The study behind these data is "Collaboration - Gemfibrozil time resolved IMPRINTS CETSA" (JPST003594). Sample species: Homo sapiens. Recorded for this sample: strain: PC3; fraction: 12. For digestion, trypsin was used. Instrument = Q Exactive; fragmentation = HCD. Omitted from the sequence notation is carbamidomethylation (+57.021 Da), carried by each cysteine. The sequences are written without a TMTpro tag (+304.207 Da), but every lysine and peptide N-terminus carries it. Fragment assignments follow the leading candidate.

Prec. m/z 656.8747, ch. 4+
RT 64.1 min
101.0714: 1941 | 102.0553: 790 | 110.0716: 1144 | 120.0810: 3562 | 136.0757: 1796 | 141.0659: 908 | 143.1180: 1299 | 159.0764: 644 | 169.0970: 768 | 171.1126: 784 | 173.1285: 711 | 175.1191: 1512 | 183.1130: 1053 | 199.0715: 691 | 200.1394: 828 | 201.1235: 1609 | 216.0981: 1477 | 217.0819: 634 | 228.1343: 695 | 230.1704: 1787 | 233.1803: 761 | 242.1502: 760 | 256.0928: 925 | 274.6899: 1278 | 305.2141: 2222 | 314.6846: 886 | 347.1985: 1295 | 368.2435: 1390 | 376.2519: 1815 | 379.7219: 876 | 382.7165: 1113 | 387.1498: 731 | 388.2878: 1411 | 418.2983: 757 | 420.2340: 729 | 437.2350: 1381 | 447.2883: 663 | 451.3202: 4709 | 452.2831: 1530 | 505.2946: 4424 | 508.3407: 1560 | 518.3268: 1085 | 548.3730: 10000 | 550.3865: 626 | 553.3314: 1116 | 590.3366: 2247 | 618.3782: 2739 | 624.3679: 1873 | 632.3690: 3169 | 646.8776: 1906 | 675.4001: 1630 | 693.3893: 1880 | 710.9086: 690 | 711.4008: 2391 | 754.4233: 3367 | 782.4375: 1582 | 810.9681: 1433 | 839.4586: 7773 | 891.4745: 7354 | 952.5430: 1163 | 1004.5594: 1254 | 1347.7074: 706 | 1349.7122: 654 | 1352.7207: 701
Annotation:
ion	m/z
y_1 +R	175.1191
y_3²⁺ +QK	368.2435
y_7²⁺	590.3366
y_8²⁺ +L	646.8776
y_9²⁺ +Q	710.9086
y_10²⁺ +S	754.4233
y_11²⁺ +L	810.9681
b_1 +A	376.2519
b_2 +E	505.2946
b_3 +L	618.3782
b_4 +G	675.4001
b_6 +TD	891.4745
b_7 +L	1004.5594
imm Q	101.0714
imm E	102.0553
tag ion	305.2141
First choice: AELGTDLLSQLSLEDQKR - very high
Modified residues: only the fixed ones | Elemental formula: C101[13C]14H196N26[15N]4O38 | Precursor error: +0.7 ppm | Intensity explained: 32% | Bond coverage: 12 of 17 | Source protein: Structural maintenance of chromosomes protein 3 (SMC3, Q9UQE7) | Protein positions: 779-796 | Species: Homo sapiens | Order taken from the database: T5-D6, S12-D15, Q16-K17